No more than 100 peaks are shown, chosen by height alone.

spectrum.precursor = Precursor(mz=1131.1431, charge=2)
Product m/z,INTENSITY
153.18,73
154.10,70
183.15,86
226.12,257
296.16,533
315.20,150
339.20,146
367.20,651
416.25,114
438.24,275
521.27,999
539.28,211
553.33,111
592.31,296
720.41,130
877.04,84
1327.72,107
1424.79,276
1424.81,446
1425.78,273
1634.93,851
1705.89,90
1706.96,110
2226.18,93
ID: QLAAATAPIPGATLLDDLITPAK (weak)
Fragment ions: y3 (315.20), y4 (416.25), y14 (1424.79), y16 (1634.93), b3-17 (296.16), b4-17 (367.20), b5-17 (438.24), b6-17 (539.28), internal PGA (226.12), internal IPGA (339.20), internal PGATLL (553.33)

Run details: Taxon: Homo sapiens. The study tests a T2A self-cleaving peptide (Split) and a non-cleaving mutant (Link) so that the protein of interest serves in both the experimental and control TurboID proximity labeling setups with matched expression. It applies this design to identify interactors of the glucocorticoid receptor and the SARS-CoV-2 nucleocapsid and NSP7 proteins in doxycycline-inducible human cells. Sample details: material: cells; extract: streptavidin pull-down of biotinylated proteins. The protease used was trypsin. Mass spectrometer: Q Exactive HF. Fragment m/z values are singly charged equivalents where a charge could be assigned, and as recorded otherwise.